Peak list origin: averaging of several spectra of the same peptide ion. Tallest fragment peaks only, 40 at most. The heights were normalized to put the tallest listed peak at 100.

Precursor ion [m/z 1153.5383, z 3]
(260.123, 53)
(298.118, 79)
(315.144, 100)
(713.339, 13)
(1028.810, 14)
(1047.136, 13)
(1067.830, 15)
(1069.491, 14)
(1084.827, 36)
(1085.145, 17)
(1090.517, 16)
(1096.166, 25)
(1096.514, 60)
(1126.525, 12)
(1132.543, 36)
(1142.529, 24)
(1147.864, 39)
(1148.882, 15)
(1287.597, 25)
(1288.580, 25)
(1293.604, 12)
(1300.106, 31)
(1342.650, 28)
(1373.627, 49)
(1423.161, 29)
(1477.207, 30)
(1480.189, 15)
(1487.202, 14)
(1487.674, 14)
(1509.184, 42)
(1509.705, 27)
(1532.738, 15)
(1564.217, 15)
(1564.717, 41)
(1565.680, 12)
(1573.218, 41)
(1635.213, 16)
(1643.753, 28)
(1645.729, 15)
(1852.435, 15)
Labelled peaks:
y3+ +SPG: 260.123
y23++: 1300.106
y24++ +F: 1373.627
y25++ +V: 1423.161
y26++ +N: 1480.189
b2+ +WQ: 315.144
b6+: 713.339
b28++: 1643.753
y28-NH3++: 1564.217
b2-NH3+: 298.118
b28-NH3++: 1635.213
p-NH3+++: 1147.864
y28-NH3++ isotope: 1564.717
Putative IDs: {"WQQGNVFSC[Carbamidomethyl]SVM[Oxidation]HEALHNHYTQKSLSLSPG": 0.50, "WQQGNVFSC[Carbamidomethyl]SVMHEALHNH[Oxidation]YTQKSLSLSPG": 0.15, "WQQGNVFSC[Carbamidomethyl]SVMH[Oxidation]EALHNHYTQKSLSLSPG": 0.15, "WQQGNVFSC[Carbamidomethyl]SVMHEALH[Oxidation]NHYTQKSLSLSPG": 0.15}
Positional isomers that this scan does not fully resolve.

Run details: The experiment used HCD for fragmentation.